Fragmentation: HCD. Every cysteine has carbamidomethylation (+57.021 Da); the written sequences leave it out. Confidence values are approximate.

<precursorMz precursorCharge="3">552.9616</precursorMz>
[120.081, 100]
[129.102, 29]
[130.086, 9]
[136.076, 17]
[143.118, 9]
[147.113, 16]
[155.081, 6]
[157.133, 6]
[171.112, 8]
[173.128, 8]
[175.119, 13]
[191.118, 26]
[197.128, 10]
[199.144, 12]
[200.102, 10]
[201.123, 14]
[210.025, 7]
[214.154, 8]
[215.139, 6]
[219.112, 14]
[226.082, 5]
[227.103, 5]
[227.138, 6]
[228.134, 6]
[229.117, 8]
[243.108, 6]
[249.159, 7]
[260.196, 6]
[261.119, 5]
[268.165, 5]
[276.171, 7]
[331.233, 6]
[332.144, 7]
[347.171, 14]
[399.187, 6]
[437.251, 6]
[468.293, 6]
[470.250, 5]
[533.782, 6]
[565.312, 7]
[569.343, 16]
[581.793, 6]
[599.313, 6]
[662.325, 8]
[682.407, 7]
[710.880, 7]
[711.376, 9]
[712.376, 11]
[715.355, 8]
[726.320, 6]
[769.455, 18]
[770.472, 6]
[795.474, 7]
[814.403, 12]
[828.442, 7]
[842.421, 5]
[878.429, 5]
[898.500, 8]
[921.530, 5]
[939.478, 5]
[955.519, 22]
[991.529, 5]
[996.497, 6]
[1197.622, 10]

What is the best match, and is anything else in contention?
#1 FAQINQGESITHALK: 0.99

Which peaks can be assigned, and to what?
imm. F: 120.081
y1-H2O: 129.102
a2: 191.118
y9: 955.519
y7: 769.455
y1: 147.113
y5: 569.343
int SI: 201.123
b2: 219.112
b3: 347.171
int AQ: 200.102
int IT-H2O: 197.128
y11: 1197.622
y1-NH3: 130.086
y13-NH3^2+: 711.376
int SI-CO: 173.128
y8: 898.500
y5-H2O^2+: 276.171
y13-H2O^2+: 710.880
int NQ: 243.108
y4: 468.293
y10-NH3^2+: 533.782
y11^2+: 599.313
y3: 331.233
y2: 260.196
int IN: 228.134
int IT: 215.139